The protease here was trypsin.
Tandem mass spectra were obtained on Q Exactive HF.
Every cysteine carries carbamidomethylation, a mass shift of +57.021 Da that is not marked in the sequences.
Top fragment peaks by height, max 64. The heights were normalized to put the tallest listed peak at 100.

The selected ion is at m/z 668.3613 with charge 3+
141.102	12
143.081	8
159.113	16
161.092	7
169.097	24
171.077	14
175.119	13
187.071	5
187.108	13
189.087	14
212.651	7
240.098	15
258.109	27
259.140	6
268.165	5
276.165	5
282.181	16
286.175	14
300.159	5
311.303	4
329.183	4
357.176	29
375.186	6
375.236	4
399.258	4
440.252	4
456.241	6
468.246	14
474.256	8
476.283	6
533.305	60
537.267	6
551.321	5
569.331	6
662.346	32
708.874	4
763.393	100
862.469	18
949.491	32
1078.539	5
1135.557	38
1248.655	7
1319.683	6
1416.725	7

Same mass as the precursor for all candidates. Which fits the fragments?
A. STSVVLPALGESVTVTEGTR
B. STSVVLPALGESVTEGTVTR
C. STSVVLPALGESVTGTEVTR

Candidate B, STSVVLPALGESVTEGTVTR. How many b and y ions does each candidate match? 15 for A, 18 for B and 16 for C.

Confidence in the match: 99%
Peak labels: PA-CO internal (141.102); SV-CO internal (159.113); a2+ (161.092); PA internal (169.097); b2-H2O+ (171.077); y1+ (175.119); GE internal (187.071); SV internal (187.108); b2+ (189.087); b3-H2O+ (258.109); y2-NH3+ (259.140); SVV-H2O internal (268.165); y2+ (276.165); LPA internal (282.181); SVV internal (286.175); b4-H2O+ (357.176); b4+ (375.186); y3+ (375.236); SVVL internal (399.258); b5-H2O+ (456.241); PALGE internal (468.246); b5+ (474.256); y4+ (476.283); y5+ (533.305); b6-H2O+ (569.331); y6+ (662.346); y14++ (708.874); y7+ (763.393); y8+ (862.469); y9+ (949.491); y10+ (1078.539); y11+ (1135.557); y12+ (1248.655); y13+ (1319.683); y14+ (1416.725)